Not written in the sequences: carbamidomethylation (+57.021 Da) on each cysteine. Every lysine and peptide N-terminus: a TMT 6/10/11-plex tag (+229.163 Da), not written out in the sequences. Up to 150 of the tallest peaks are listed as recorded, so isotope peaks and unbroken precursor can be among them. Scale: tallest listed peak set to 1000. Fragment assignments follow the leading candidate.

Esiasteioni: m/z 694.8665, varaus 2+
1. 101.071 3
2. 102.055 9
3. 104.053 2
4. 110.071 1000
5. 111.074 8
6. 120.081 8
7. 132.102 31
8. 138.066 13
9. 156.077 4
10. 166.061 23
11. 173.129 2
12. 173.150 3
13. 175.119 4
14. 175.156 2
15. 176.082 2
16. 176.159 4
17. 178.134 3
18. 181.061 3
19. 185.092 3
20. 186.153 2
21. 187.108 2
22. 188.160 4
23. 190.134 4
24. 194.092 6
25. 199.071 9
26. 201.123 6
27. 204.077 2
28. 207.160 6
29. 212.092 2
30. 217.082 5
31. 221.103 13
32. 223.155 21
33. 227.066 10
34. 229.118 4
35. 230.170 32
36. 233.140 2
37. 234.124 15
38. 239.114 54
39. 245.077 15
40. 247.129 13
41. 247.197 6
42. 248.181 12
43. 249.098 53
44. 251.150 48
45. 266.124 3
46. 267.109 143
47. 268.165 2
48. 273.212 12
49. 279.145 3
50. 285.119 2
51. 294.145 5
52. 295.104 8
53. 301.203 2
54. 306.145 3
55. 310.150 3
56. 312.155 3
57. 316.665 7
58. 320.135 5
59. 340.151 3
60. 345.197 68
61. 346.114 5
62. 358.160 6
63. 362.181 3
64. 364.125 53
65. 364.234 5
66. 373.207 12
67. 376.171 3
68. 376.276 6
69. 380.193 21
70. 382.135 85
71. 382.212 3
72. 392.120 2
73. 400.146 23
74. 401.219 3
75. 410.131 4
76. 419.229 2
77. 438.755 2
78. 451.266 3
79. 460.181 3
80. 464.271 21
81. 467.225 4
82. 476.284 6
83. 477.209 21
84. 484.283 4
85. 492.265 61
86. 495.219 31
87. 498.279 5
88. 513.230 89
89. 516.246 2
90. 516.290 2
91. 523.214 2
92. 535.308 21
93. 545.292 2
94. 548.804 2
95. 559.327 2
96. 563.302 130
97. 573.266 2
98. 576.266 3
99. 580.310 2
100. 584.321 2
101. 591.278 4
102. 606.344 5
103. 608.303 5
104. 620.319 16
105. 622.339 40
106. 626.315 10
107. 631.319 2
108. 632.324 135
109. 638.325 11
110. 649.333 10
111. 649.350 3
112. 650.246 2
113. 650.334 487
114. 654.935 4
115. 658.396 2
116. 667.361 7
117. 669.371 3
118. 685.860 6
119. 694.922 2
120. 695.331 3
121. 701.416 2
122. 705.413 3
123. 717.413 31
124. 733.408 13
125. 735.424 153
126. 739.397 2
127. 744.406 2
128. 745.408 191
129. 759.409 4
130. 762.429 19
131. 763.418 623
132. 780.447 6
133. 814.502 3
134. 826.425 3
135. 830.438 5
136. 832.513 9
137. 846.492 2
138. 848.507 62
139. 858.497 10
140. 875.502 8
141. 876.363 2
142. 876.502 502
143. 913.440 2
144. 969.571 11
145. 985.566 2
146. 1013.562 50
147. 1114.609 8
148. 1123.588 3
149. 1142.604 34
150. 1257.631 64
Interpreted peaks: 132.102: y1, 247.129: y2, 376.171: y3, 513.230: y4, 626.315: y5, 739.397: y6, 826.425: y7, 345.197: b1, 492.265: b2, 563.302: b3, 650.334: b4, 763.418: b5, 876.502: b6, 1013.562: b7, 1142.604: b8, 1257.631: b9, 229.118: y2-18, 358.160: y3-18, 495.219: y4-18, 608.303: y5-18, 545.292: b3-18, 632.324: b4-18, 745.408: b5-18, 858.497: b6-18, 498.279: b7-18^2+, 620.319: b9-18^2+, 464.271: a2, 535.308: a3, 622.339: a4, 735.424: a5, 848.507: a6, 985.566: a7, 1114.609: a8, 685.860: p-18^2+, 173.129: internal SL-28, 201.123: internal SL, 217.082: internal ED-28, 223.155: internal LH-28, 227.066: internal ED-18, 239.114: internal HE-28, 245.077: internal ED, 249.098: internal HE-18, 251.150: internal LH, 267.109: internal HE, 306.145: internal FAS, 362.181: internal LHE-18, 364.125: internal HED-18, 364.234: internal LLH, 380.193: internal LHE, 382.135: internal HED, 419.229: internal FASL, 451.266: internal SLLH, 102.055: Imm-E, 110.071: Imm-H, 120.081: Imm-F, 230.170: whole tag, 111.074: Imm-H isotope
Call: DFASLLHEDL
Posterior probability: 0.99
Modified residues: only the fixed ones; Chemical formula: C60[13C]4H98N13[15N]O20; Protein match: Small ribosomal subunit protein uS3 (rpsC, P66552); Protein's organism: Staphylococcus aureus; Peptide ends: one end was not made by the enzyme

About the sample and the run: This one is from Staphylococcus aureus. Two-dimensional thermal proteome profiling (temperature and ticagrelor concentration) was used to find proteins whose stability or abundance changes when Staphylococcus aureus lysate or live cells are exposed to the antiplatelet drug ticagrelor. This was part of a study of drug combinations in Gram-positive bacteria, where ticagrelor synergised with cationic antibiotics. The sample: tmt mix: ticagrelor doses and temperatures (2D thermal proteome profiling). Enzymatic digestion was performed using trypsin. Spectrometer: Q Exactive.